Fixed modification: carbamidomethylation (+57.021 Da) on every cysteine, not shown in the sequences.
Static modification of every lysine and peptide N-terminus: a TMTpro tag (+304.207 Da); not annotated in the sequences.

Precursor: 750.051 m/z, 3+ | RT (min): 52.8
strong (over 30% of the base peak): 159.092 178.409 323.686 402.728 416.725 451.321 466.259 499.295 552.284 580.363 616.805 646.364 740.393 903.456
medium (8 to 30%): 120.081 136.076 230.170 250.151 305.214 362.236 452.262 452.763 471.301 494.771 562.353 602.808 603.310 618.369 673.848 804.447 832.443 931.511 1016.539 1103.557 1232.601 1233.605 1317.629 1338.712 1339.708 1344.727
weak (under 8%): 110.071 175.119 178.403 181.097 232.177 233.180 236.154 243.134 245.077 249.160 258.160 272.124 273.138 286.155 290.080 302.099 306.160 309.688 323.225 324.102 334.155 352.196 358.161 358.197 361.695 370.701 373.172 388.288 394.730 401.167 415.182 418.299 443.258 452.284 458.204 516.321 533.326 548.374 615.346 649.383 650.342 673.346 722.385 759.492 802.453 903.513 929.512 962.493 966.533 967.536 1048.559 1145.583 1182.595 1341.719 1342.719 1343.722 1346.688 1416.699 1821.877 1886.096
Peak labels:
* 451.321 = y1
* 580.363 = y2
* 740.393 = y3
* 370.701 = y3^2+
* 903.456 = y4
* 1016.539 = y5
* 1145.583 = y6
* 1317.629 = y8
* 1416.699 = y9
* 362.236 = b1
* 499.295 = b2
* 250.151 = b2^2+
* 646.364 = b3
* 323.686 = b3^2+
* 832.443 = b4
* 416.725 = b4^2+
* 931.511 = b5
* 466.259 = b5^2+
* 494.771 = b6^2+
* 1103.557 = b7
* 552.284 = b7^2+
* 1232.601 = b8
* 616.805 = b8^2+
* 673.346 = b9^2+
* 562.353 = y2-18
* 722.385 = y3-18
* 361.695 = y3-18^2+
* 471.301 = a2
* 618.369 = a3
* 804.447 = a4
* 903.513 = a5
* 243.134 = internal EL
* 245.077 = internal DE
* 258.160 = internal WV-28
* 272.124 = internal VGD
* 286.155 = internal WV
* 290.080 = internal CE
* 302.099 = internal GDE
* 306.160 = internal FW-28
* 324.102 = internal YC
* 334.155 = internal FW
* 358.161 = internal DEL
* 401.167 = internal VGDE
* 415.182 = internal GDEL
* 458.204 = internal WVGD
* 110.071 = imm H
* 120.081 = imm F
* 136.076 = imm Y
* 159.092 = imm W
* 305.214 = whole tag
* 673.848 = b9^2+ isotope
* 1233.605 = b8 isotope
First choice: GHFWVGDELYCEK [secure]
Molecular formula: C91[13C]14H152N20[15N]4O28S; Cleavages seen: 12 of 12; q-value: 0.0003; Organism: Homo sapiens; Neutral mass: 2247.131 Da

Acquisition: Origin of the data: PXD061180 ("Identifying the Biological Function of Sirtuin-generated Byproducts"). Source species: Homo sapiens. Sample details: strain: HCT116; material: cell lysate; extract: soluble fraction after 48-58 °C heat gradient; multiplexed treatments: water control, O-acetyl-ADP-ribose, ADP-ribose, nicotinamide, NAD, AMP (1 mM each). Digestion: trypsin. The measurements used Orbitrap Fusion Lumos as the mass spectrometer and HCD for fragmentation.